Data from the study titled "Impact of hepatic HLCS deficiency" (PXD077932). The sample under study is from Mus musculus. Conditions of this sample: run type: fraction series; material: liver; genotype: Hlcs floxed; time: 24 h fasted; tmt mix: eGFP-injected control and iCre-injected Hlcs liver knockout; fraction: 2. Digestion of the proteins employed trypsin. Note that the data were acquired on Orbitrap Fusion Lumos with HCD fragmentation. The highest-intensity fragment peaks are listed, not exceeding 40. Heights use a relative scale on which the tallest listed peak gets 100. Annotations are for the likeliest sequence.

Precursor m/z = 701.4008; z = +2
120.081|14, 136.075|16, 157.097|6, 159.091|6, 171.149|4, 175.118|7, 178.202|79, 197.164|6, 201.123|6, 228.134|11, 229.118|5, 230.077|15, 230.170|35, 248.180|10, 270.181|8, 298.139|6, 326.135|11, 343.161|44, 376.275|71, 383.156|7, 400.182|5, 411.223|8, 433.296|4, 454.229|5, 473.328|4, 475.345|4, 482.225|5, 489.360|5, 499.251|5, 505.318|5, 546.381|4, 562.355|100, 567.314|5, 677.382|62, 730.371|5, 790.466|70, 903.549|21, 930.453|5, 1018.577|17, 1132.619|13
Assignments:
157.097 b2
159.091 immonium W
201.123 internal-DI-CO
228.134 internal-IN
229.118 internal-DI
230.077 internal-ND
230.170 whole tag
270.181 b3
343.161 internal-IND
376.275 y1
482.225 b5-NH3
499.251 b5
562.355 y2
677.382 y3
790.466 y4
903.549 y5
1018.577 y6
1132.619 y7
Likeliest peptide: GVINDILDWK(tmt)
Confidence: firm
Molecular formula: C62[13C]4H105N14[15N]O18 | Theoretical neutral mass: 1400.7867 Da | Precursor mass error: +0.3 ppm | Backbone bonds with an ion: 8 of 9 | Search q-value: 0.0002 | Protein: Acetyl-CoA carboxylase 1 (Acaca, Q5SWU9) | Position in protein: 2199-2208 | Species: Mus musculus | Measured neutral mass: 1400.787 Da